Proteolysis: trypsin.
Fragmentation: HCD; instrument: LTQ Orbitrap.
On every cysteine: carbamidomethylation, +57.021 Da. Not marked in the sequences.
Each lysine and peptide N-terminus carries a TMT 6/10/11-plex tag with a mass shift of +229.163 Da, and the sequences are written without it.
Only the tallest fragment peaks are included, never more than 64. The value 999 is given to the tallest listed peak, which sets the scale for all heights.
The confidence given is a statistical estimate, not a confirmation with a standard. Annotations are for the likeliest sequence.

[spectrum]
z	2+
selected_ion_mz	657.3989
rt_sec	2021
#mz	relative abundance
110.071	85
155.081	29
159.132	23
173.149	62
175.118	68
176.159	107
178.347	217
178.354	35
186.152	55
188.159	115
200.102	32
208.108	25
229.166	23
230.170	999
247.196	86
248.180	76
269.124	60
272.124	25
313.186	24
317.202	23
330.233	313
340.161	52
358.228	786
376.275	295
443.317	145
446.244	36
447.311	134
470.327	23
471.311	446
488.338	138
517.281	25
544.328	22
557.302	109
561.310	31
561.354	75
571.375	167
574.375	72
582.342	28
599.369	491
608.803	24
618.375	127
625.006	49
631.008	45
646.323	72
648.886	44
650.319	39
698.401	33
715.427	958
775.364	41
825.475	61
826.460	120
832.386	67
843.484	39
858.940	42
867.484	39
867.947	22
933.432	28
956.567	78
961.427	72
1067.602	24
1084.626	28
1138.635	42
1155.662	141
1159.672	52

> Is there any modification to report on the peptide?
Negative.

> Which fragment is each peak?
376.28 → y1
447.31 → y2
561.35 → y3
618.38 → y4
715.43 → y5
843.48 → y6
956.57 → y7
358.23 → b1
471.31 → b2
599.37 → b3
867.48 → b6
544.33 → y3-NH3
698.40 → y5-NH3
826.46 → y6-NH3
582.34 → b3-NH3
330.23 → a1
443.32 → a2
571.38 → a3
648.89 → precursor-NH3²⁺
155.08 → int. PG
269.12 → int. PGN
340.16 → int. PGNA
230.17 → cleaved tag

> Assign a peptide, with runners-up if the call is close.
QLQPGNAK
Assignment confidence: confident, 99%
Also possible: nothing close

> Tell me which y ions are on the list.
y1, y2, y3, y4, y5, y6 and y7.